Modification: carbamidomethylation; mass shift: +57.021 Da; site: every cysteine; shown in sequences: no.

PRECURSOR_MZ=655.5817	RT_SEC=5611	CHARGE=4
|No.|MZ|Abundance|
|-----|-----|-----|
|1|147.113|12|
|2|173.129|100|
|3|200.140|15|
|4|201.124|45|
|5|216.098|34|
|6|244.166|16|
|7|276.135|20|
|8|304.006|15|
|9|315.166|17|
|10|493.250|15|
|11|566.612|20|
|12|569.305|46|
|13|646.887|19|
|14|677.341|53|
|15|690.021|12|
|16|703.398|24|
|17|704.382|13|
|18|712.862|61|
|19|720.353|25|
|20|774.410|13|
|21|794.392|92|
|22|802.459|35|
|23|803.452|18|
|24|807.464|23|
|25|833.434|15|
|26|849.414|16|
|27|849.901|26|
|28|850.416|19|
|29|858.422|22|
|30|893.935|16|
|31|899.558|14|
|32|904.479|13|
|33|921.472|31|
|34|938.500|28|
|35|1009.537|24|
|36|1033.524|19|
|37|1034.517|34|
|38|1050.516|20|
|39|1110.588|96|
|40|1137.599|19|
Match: TNVLYELAQYASEPTEHEQLRK
Confidence: strong, 90%
Modifications: none
Molecular formula: C115H179N31O39
Calculated mass: 2618.2976 Da
Mass error: +0.0 ppm
Share of listed intensity explained: 42%
Backbone bonds with an ion: 10 of 21
From protein: NADPH--cytochrome P450 reductase (POR, Q3SYT8)
Position in protein: 383-404
Protein's organism: Bos taurus
Precursor neutral mass: 2618.298 Da
Order not shown by the fragments: T1-N2, L4-E6, S12-E13, P14-R21
Interpreted peaks:
147.113	y_1
200.140	y_3-NH3²⁺
216.098	b_2
315.166	b_3
569.305	y_9²⁺
677.341	y_11²⁺
712.862	y_12²⁺
720.353	b_6
794.392	y_13²⁺
833.434	b_7
849.414	y_14-H2O²⁺
849.901	y_14-NH3²⁺
858.422	y_14²⁺
893.935	y_15²⁺
904.479	b_8
1137.599	y_9
Apparently also in the isolation window: TVTAMDVVYALK (2+), giving b_2 201.124, y_7 807.464, y_8 938.500, y_9 1009.537, y_10 1110.588

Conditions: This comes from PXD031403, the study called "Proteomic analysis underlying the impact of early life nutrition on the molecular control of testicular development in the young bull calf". The sample was sourced from Bos taurus. Sample details: material: testes parenchyma. The proteins had been digested by trypsin. Note that the data were acquired on Q Exactive with HCD fragmentation.